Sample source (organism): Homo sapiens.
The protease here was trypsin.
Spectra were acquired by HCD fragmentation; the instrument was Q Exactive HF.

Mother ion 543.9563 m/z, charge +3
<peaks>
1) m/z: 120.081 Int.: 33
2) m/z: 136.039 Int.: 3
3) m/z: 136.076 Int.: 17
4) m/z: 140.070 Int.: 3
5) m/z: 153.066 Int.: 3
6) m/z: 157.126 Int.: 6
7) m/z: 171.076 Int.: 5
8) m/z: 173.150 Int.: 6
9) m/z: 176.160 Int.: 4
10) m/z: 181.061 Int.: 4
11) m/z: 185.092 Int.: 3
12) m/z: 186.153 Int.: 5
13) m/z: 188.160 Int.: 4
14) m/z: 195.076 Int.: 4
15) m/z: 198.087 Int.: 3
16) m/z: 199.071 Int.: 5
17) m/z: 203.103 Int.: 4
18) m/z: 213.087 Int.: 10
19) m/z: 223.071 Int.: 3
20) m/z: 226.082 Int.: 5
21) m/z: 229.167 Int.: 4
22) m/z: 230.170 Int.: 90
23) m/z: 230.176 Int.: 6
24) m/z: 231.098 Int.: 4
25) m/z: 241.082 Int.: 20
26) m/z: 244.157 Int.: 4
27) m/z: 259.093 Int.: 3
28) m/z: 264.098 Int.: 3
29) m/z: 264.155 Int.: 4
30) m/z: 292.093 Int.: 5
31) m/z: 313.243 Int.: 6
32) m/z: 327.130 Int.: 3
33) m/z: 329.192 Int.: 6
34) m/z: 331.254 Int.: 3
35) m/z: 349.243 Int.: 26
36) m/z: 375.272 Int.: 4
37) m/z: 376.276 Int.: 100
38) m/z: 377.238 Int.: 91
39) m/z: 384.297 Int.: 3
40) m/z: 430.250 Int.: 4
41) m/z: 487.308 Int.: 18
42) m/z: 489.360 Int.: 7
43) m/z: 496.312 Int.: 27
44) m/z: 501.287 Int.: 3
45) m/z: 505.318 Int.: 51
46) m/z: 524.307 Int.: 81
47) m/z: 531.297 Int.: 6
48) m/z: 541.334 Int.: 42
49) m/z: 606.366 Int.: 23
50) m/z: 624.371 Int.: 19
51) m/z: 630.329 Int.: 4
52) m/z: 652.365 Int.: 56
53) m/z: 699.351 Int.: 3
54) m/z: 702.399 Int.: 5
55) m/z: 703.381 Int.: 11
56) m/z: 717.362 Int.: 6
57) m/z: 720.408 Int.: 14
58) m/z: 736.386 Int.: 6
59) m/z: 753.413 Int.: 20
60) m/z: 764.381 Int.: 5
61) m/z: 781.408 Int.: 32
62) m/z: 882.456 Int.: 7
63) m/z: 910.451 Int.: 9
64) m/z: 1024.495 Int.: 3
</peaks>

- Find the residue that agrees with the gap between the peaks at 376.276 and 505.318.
  Gap of 129.042 observed, consistent with residue mass 129.043 for glutamate (E).

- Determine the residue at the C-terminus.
  That is lysine (K).

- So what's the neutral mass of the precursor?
  In daltons, 1628.847, from (m/z − 1.00728) × 3.

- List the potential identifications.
  - [TMT6plex]-FFQEENTEK[TMT6plex], 0.99

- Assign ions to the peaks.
  376.276 y1 | 505.318 y2 | 606.366 y3 | 720.408 y4 | 377.238 b1 | 524.307 b2 | 652.365 b3 | 781.408 b4 | 910.451 b5 | 1024.495 b6 | 487.308 y2-H2O | 244.157 y2-H2O^2+ | 702.399 y4-H2O | 703.381 y4-NH3 | 764.381 b4-NH3 | 349.243 a1 | 496.312 a2 | 624.371 a3 | 753.413 a4 | 882.456 a5 | 203.103 int(TE-CO) | 213.087 int(TE-H2O) | 231.098 int(TE) | 241.082 int(EE-H2O) | 259.093 int(EE) | 120.081 F immonium | 230.170 tag ion

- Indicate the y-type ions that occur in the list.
  y1, y2, y3 and y4.

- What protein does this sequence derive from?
  26S proteasome non-ATPase regulatory subunit 12 (PSMD12, O00232), residues 213 to 221.

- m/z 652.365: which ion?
  Peak m/z 652.365 -> b3: the first 3 residues (FFQ), charge 1+.

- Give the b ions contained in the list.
  b1, b2, b3, b4, b5 and b6.